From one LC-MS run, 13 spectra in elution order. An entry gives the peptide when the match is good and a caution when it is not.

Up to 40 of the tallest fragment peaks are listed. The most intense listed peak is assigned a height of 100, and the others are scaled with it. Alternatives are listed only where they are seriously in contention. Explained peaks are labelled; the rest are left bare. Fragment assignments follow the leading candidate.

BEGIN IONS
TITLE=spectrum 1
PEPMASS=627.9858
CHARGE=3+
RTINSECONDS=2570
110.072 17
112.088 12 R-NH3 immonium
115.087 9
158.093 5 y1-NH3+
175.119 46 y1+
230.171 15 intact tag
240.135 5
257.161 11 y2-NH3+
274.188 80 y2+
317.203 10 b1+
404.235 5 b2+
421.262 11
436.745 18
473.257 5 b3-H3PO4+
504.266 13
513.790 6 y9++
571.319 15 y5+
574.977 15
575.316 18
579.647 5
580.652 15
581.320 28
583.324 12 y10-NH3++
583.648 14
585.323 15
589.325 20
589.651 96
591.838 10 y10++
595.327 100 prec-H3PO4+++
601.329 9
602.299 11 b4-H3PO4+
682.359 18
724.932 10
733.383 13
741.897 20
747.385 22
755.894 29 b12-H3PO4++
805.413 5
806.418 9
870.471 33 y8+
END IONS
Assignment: [TMT6plex]-SSS[Phospho]ERRPTTPAEVR, high, 95%
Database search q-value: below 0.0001

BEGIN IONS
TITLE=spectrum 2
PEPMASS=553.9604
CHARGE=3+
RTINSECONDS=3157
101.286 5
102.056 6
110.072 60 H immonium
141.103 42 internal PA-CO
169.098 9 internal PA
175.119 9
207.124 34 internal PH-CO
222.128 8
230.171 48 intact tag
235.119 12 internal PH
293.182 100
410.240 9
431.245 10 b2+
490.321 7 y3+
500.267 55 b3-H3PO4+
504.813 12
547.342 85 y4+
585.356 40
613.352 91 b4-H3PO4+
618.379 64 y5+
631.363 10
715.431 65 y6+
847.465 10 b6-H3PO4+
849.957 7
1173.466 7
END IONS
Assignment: [TMT6plex]-SNS[Phospho]LPHPAGGGK[TMT6plex], high, 90%; alternatively [TMT6plex]-S[Phospho]NSLPHPAGGGK[TMT6plex], very low, 10%
The fragments leave the site open.
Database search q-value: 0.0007

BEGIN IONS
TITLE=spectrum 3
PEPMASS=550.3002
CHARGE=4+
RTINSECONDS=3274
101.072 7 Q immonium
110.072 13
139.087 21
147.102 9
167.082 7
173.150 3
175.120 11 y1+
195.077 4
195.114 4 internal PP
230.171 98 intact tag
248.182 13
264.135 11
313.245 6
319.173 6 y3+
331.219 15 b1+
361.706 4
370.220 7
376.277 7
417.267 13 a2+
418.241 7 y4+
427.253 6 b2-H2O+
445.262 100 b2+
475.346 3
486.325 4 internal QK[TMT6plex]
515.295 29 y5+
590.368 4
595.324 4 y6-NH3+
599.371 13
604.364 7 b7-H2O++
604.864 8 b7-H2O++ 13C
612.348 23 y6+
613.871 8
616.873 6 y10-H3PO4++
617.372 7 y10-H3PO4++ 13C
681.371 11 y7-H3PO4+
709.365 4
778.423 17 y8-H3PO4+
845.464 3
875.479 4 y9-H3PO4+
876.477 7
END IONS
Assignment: [TMT6plex]-TNPPTQK[TMT6plex]PPS[Phospho]PPVSGR, very high, 98%

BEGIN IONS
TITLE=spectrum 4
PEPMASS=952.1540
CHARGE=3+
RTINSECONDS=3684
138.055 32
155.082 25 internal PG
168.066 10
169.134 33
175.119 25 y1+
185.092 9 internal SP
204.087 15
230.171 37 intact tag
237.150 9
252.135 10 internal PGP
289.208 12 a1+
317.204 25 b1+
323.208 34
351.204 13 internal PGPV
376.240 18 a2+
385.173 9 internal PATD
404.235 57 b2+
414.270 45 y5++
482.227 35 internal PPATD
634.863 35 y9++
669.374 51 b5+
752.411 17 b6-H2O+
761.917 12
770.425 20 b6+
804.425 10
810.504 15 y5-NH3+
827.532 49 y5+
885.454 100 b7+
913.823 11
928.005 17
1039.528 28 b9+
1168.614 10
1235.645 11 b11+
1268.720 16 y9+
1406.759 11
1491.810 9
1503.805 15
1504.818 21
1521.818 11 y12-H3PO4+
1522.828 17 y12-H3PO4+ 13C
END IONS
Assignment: [TMT6plex]-SSPPATDPGPVPSS[Phospho]PSQEPPTK[TMT6plex]R, moderate, 80%; alternatively [TMT6plex]-SSPPATDPGPVPS[Phospho]SPSQEPPTK[TMT6plex]R, very low, 10%
The fragments leave the site open.

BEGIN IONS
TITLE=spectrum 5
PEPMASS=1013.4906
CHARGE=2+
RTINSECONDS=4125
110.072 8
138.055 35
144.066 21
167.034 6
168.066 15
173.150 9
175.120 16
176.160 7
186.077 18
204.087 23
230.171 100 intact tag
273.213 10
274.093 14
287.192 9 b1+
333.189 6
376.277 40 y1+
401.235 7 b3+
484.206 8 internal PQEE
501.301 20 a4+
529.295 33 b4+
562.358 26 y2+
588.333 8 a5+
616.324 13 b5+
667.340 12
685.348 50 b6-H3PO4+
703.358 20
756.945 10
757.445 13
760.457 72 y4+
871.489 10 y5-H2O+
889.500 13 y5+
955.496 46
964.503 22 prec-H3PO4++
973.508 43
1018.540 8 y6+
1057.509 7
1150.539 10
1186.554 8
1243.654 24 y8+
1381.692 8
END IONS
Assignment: [TMT6plex]-GGGQSS[Phospho]PQEEPTWK[TMT6plex], very high, 98%
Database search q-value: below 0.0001

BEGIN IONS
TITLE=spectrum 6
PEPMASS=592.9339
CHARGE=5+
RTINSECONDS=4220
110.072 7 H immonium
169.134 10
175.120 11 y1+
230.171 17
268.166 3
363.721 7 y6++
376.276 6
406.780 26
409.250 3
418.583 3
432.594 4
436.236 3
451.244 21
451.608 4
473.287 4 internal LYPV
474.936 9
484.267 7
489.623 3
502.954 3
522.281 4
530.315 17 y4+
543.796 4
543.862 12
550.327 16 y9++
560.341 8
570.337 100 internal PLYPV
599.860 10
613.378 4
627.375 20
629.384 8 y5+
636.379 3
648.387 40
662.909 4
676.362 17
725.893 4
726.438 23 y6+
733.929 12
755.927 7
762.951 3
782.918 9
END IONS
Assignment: [TMT6plex]-K[TMT6plex]DVAYHVVYRDGPLYPVNQLR, high, 90%
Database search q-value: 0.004

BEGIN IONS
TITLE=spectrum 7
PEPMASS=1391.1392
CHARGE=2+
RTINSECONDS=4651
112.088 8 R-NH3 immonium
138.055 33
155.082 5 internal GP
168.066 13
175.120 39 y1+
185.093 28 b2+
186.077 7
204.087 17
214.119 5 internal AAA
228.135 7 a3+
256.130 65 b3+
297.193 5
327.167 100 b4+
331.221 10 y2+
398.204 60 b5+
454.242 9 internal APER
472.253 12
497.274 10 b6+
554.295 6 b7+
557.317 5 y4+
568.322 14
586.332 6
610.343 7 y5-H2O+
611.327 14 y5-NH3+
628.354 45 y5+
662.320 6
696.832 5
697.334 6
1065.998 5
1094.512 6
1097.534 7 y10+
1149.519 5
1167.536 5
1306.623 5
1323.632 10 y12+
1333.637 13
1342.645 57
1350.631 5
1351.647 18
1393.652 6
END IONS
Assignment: [Acetyl]-AAAAAVGPGLGSGPGDS[Phospho]PEGPEADAPERR, high, 90%

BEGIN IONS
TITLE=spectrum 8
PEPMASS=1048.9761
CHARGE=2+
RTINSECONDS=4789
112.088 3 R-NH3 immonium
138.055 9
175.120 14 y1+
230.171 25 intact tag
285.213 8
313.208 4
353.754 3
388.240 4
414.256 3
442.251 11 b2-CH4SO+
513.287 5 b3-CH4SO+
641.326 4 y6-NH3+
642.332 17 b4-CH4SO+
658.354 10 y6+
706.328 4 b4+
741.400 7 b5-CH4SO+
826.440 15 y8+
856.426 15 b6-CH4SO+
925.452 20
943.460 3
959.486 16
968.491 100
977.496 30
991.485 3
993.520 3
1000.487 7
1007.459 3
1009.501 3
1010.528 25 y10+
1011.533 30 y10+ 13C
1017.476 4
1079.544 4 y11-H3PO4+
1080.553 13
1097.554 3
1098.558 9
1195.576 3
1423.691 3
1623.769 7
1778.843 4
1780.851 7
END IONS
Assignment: [TMT6plex]-M[Oxidation]EAEVDS[Phospho]PSPAPSLGER, low, 60%; alternatively [TMT6plex]-M[Oxidation]EAEVDSPS[Phospho]PAPSLGER, very low, 30%
The fragments leave the site open.

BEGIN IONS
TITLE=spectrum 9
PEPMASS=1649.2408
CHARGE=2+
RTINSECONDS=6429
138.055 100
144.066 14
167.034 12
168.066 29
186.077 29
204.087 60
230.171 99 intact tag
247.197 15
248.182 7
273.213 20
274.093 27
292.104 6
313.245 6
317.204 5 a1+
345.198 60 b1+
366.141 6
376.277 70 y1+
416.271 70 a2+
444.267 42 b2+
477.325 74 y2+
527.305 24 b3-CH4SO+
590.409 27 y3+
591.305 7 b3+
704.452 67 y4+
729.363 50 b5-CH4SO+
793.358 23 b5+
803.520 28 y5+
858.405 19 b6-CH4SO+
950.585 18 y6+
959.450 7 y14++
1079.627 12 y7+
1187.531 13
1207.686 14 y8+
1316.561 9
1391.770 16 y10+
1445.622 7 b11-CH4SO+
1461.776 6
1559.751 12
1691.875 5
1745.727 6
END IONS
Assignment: [TMT6plex]-DVM[Oxidation]SDETNNEETES[Phospho]PSQEFVNITK[TMT6plex], low, 45%; alternatively [TMT6plex]-DVM[Oxidation]SDET[Phospho]NNEETESPSQEFVNITK[TMT6plex], low, 40%; alternatively [TMT6plex]-DVM[Oxidation]SDETNNEET[Phospho]ESPSQEFVNITK[TMT6plex], very low, 10%
The fragments leave the site open.

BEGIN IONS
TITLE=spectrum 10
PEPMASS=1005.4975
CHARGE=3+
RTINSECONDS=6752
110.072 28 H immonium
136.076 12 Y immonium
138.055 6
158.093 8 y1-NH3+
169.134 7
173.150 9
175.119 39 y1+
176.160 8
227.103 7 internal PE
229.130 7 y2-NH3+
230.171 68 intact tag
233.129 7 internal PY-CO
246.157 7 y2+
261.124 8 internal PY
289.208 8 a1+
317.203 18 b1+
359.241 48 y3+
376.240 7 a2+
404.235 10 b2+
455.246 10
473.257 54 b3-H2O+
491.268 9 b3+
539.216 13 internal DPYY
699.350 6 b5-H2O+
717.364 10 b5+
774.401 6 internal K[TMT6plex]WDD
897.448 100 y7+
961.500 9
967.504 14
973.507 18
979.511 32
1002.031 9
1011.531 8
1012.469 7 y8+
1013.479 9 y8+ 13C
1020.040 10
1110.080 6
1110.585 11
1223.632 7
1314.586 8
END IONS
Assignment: [TMT6plex]-SSSPEPVT[Phospho]HLK[TMT6plex]WDDPYYDIAR, moderate, 80%; alternatively [TMT6plex]-SSS[Phospho]PEPVTHLK[TMT6plex]WDDPYYDIAR, very low, 10%
The fragments leave the site open.

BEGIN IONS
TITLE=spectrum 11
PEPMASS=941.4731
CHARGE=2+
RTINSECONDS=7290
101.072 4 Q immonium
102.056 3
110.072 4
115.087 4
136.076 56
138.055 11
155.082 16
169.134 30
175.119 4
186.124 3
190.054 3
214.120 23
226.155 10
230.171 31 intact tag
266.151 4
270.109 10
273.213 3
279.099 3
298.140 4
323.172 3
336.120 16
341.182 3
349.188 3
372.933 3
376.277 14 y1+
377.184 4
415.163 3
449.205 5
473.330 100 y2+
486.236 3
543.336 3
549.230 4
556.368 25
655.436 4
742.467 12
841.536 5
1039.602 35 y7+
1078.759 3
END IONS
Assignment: [TMT6plex]-NGSMGS[Phospho]PVNQQPK[TMT6plex], high, 85%; alternatively [TMT6plex]-NGS[Phospho]MGSPVNQQPK[TMT6plex], very low, 5%
The fragments leave the site open.

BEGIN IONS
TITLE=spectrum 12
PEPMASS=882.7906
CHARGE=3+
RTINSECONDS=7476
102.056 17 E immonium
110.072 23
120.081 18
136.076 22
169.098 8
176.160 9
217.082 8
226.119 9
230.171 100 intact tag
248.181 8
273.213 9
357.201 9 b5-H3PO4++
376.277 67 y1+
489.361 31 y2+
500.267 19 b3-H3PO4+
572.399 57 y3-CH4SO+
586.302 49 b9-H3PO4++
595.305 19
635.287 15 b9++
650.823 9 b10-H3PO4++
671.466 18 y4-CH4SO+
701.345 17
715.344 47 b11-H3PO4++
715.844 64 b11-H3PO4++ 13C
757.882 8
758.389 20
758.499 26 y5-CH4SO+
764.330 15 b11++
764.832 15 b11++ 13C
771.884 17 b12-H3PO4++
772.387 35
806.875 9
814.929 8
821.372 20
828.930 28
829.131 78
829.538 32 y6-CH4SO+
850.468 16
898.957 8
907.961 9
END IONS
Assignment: [TMT6plex]-SNS[Phospho]GRELTDEEILASVM[Oxidation]IK[TMT6plex], low, 50%; alternatively [TMT6plex]-S[Phospho]NSGRELTDEEILASVM[Oxidation]IK[TMT6plex], very low, 35%
The fragments leave the site open.

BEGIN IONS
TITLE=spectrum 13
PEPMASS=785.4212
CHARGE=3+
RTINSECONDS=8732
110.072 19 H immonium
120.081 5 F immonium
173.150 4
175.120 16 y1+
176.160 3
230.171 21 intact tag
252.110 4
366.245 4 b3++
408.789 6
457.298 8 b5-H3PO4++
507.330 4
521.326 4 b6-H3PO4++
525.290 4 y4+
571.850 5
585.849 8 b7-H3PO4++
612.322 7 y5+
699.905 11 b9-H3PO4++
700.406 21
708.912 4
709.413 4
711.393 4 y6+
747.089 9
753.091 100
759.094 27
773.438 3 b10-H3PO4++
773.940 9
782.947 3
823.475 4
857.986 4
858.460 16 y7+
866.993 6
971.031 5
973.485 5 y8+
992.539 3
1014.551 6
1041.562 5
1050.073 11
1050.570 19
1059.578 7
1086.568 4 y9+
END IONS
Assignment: [TMT6plex]-SGK[TMT6plex]LS[Phospho]QELDFVSHNVR, high, 90%; alternatively [TMT6plex]-S[Phospho]GK[TMT6plex]LSQELDFVSHNVR, very low, 10%
The fragments leave the site open.
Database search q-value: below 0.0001

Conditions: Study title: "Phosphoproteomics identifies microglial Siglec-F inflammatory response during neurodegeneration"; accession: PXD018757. The specimen is from Mus musculus. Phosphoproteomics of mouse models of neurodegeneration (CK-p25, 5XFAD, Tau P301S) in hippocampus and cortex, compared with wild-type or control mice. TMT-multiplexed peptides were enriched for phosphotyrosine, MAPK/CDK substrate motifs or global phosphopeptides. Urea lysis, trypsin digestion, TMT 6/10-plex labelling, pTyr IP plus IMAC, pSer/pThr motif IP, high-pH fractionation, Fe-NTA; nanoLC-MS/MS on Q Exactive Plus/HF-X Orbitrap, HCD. Conditions of this sample: method: TMT labelled, phosphopeptide enrichment, LC-MS/MS. Peptides were generated by digestion with trypsin. Fragmentation technique: HCD.